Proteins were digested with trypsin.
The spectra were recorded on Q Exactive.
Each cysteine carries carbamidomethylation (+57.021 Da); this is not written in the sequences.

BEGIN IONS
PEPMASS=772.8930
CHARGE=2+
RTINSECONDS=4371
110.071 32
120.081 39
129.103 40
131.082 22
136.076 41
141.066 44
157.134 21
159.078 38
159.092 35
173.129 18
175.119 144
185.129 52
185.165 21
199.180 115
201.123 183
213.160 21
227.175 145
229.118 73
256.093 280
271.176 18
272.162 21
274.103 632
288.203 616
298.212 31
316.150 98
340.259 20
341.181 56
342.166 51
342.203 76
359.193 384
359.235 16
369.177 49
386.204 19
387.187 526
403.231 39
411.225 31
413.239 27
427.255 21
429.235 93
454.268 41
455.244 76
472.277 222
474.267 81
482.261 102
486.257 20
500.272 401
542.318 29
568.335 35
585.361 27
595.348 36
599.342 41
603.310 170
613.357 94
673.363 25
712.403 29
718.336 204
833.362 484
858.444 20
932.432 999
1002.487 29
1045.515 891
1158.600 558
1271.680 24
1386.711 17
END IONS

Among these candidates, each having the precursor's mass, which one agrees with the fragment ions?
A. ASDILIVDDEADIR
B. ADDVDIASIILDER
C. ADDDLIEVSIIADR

ASDILIVDDEADIR (A).

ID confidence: high, 99%
Fragment ions:
131.082 a2
141.066 b2-18
159.078 b2
175.119 y1
185.165 IV-28 internal
199.180 IL-28 internal
201.123 DI-28 internal
213.160 IV internal
227.175 IL internal
229.118 DI internal
256.093 b3-18
271.176 y2-17
274.103 b3
288.203 y2
316.150 SDI internal
340.259 ILI internal
342.203 DIL internal
359.193 a4
369.177 b4-18
386.204 y3-17
387.187 b4
403.231 y3
429.235 SDIL internal
472.277 a5
474.267 y4
482.261 b5-18
500.272 b5
585.361 a6
595.348 b6-18
603.310 y5
613.357 b6
718.336 y6
833.362 y7
932.432 y8
1045.515 y9
1158.600 y10
1271.680 y11
1386.711 y12